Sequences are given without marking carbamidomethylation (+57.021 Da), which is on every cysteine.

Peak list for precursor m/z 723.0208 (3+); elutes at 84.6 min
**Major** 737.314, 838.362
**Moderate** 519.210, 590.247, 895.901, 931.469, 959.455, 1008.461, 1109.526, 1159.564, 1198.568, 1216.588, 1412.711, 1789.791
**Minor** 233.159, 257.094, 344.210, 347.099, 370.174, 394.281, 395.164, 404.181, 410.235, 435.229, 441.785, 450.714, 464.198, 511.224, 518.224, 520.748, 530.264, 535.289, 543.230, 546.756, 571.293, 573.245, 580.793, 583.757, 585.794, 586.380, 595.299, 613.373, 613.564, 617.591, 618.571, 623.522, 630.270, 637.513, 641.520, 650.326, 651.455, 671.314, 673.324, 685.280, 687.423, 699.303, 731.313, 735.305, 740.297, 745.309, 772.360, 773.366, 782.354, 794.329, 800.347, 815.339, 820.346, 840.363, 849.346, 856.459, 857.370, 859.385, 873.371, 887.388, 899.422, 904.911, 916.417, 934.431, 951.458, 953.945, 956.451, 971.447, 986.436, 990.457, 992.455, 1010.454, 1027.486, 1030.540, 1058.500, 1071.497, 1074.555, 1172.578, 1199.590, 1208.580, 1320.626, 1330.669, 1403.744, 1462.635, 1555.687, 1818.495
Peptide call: FLVGPVGCEVTGLTFADDNR
How sure: 0.99
PTMs: only the fixed ones
Elemental formula: C95H147N25O31S
Monoisotopic mass: 2166.0416 Da
Precursor error: -0.5 ppm
Cleavages seen: 11 of 19
Neutral mass: 2166.041 Da
Annotation:
404.18 → y3
519.21 → y4
590.25 → y5
737.31 → y6
838.36 → y7
951.46 → y8
1008.46 → y9
1109.53 → y10
1208.58 → y11
953.95 → y18^2
613.37 → b6
959.46 → b9
1159.56 → b11
1216.59 → b12
820.35 → y7-18
934.43 → y8-17
990.46 → y9-18
546.76 → y10-17^2
1789.79 → y17-18
895.90 → y17-17^2
1198.57 → b12-18
1412.71 → b14-18
233.16 → a2
347.10 → internal GCE

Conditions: The protein sample was treated with trypsin for digestion. Instrument | timsTOF Pro.